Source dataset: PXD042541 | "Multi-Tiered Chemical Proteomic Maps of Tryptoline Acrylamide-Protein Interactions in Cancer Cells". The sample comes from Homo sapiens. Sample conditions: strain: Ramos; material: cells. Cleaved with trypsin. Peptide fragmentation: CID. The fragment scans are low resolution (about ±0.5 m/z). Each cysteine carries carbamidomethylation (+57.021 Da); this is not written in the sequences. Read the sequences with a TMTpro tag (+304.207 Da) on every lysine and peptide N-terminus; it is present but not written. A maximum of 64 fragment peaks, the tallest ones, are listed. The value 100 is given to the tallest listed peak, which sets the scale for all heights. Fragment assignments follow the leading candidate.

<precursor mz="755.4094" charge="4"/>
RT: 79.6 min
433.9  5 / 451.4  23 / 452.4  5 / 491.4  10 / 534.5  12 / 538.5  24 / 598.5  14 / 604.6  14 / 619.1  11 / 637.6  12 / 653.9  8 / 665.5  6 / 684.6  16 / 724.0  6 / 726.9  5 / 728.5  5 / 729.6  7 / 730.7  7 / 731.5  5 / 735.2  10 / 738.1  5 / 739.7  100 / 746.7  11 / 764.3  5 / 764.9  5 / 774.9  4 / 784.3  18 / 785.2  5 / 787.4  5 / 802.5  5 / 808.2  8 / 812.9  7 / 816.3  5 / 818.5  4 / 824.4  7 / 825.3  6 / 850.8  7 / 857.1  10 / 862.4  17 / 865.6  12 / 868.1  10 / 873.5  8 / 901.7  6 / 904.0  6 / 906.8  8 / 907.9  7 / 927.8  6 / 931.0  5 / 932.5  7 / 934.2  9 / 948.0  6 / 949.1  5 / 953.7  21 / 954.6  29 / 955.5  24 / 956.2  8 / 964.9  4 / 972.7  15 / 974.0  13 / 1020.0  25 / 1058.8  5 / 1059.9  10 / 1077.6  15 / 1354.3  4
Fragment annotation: [(451.4, "y1 +K"), (491.4, "y5++"), (726.9, "y10++"), (906.8, "y13++ +VME"), (868.1, "y17+++"), (653.9, "b6++"), (784.3, "b8++ +ME"), (1020.0, "b13++"), (1077.6, "b14++ +D"), (598.5, "y2 or y7++"), (604.6, "b5++ or y13+++"), (857.1, "y12++ or b17+++"), (452.4, "y1 M+1")]
Plausible peptides:
1. IIEKDVMEGVTVDDHMM[Oxidation]K: likely, 80%
2. IIEKDVMEGVTVDDHM[Oxidation]MK: long shot, 15%
Same sequence; the site is what is uncertain.
Measured neutral mass: 3017.608 Da